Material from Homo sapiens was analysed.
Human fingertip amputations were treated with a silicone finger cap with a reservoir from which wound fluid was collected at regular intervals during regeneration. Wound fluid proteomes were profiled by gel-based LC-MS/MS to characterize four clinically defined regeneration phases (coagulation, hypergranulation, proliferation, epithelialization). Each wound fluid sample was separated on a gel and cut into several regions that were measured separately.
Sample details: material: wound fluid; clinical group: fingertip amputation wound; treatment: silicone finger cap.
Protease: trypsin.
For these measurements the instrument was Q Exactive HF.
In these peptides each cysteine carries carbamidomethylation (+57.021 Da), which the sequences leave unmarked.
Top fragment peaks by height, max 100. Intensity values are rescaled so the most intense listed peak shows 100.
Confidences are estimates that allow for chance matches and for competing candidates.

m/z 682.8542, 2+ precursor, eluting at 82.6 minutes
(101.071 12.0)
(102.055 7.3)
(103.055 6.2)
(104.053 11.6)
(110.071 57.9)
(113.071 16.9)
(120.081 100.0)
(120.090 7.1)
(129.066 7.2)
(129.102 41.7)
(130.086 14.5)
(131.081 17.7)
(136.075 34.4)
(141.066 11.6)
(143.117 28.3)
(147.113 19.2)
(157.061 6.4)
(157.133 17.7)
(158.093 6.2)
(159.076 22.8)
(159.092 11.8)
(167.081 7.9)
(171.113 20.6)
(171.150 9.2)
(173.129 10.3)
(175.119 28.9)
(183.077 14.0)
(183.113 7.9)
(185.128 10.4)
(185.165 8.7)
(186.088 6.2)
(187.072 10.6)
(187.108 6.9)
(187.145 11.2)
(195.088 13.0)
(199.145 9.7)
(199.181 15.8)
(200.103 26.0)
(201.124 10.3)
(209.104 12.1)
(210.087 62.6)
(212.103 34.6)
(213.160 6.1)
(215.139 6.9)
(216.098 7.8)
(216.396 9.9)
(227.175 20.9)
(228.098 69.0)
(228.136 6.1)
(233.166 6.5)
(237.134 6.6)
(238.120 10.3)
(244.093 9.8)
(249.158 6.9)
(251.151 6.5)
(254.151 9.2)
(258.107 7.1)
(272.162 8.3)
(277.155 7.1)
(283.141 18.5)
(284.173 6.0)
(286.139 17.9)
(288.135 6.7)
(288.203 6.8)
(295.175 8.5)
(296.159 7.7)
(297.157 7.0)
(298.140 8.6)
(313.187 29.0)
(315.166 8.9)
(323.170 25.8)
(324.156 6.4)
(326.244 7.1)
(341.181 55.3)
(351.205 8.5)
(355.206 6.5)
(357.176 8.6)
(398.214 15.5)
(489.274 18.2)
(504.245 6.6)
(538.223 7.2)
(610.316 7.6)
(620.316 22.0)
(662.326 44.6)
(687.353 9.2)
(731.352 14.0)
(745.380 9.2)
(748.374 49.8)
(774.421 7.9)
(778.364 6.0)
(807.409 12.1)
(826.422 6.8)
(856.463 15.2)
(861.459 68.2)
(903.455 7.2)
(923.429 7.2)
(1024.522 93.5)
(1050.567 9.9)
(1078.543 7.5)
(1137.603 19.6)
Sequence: [Delta:H(2)C(2)]-NSLYLQMNSLR (fairly confident, 85%)
Mass error: +1.5 ppm | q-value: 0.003 | Neutral mass: 1363.694 Da | Stretches of unproven order: N8-S9
Ion assignments:
175.119 → y1
288.203 → y2
489.274 → y4
620.316 → y5
748.374 → y6
861.459 → y7
1024.522 → y8
1137.603 → y9
141.066 → b1
228.098 → b2
341.181 → b3
504.245 → b4
745.380 → b6
158.093 → y1-17
731.352 → y6-17
210.087 → b2-18
323.170 → b3-18
324.156 → b3-17
113.071 → a1
200.103 → a2
313.187 → a3
173.129 → internal SL-28
183.113 → internal SL-18
201.124 → internal SL
249.158 → internal LY-28
277.155 → internal LY
297.157 → internal NSL-18
315.166 → internal NSL
101.071 → Q immonium
104.053 → M immonium
136.075 → Y immonium